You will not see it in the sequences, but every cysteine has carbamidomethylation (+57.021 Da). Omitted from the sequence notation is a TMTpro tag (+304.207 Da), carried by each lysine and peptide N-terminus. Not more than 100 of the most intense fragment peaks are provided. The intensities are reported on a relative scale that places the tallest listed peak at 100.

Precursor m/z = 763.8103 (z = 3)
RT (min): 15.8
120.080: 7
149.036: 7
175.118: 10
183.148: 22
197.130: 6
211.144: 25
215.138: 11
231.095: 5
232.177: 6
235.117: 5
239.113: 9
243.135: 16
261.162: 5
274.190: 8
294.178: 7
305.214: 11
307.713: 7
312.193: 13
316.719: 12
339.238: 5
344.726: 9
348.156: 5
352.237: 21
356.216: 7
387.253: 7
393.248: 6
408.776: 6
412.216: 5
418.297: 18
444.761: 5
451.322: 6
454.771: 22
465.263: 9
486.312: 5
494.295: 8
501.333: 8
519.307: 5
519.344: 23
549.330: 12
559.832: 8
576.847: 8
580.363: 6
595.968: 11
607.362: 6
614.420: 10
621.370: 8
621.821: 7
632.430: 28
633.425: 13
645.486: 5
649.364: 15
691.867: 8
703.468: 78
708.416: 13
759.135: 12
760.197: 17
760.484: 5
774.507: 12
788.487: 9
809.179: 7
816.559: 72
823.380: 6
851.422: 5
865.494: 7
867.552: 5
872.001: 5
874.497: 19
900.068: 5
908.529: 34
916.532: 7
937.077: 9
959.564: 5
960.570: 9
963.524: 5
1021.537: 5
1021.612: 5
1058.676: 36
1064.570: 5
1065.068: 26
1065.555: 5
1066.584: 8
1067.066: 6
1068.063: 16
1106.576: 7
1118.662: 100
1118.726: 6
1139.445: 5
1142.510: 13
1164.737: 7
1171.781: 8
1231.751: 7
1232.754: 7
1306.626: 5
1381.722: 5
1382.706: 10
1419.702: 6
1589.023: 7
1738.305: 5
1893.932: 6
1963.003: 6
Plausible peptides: {"ITIALLEIPLTVTHPVVR": 0.99}
Elemental formula: C101[13C]7H186N24[15N]2O27 | Monoisotopic mass: 2288.4156 Da | Precursor mass error: -2.9 ppm | Backbone bonds with an ion: 13 of 17 | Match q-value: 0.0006 | From protein: Alpha-2-macroglobulin (A2M, P01023) | Protein's organism: Homo sapiens | Precursor neutral mass: 2288.409 Da | Specificity: one end was not made by the enzyme | Stretches of unproven order: L6-E7, T11-V12, H14-V16
Peak annotations: 1118.66 is y10+ | 703.47 is b4+ | 816.56 is b5+ | 1058.68 is b7+ | 908.53 is y8+ | 632.43 is b3+ | 211.14 is int. IP | 519.34 is b2+ | 183.15 is int. IP-CO | 454.77 is y8++ | 418.30 is b1+ | 243.14 is int. LE | 649.36 is int. PLTVTH | 312.19 is int. PLT | 708.42 is y6+ | 305.21 is whole tag | 215.14 is int. TI | 175.12 is y1+ | 614.42 is b3-H2O+ | 239.11 is int. TH | 559.83 is y10++ | 274.19 is y2+ | 501.33 is b2-H2O+ | 1232.75 is y11+ M+1 | 356.22 is int. LLE | 1231.75 is y11+ | 294.18 is int. PLT-H2O | 607.36 is y5+ | 1021.61 is y9+ | 235.12 is int. HP

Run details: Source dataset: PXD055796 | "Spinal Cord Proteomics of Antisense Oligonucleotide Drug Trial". Biological source: Homo sapiens. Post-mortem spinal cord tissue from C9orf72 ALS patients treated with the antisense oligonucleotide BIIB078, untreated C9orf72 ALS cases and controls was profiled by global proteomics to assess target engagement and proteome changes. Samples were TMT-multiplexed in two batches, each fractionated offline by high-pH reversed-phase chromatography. Recorded for this sample: run type: fraction series; material: spinal cord tissue; extract: high-pH reversed-phase peptide fraction; fraction: 54. Peptides were generated by digestion with trypsin. The instrument in this experiment was Orbitrap Astral; ions were fragmented by HCD.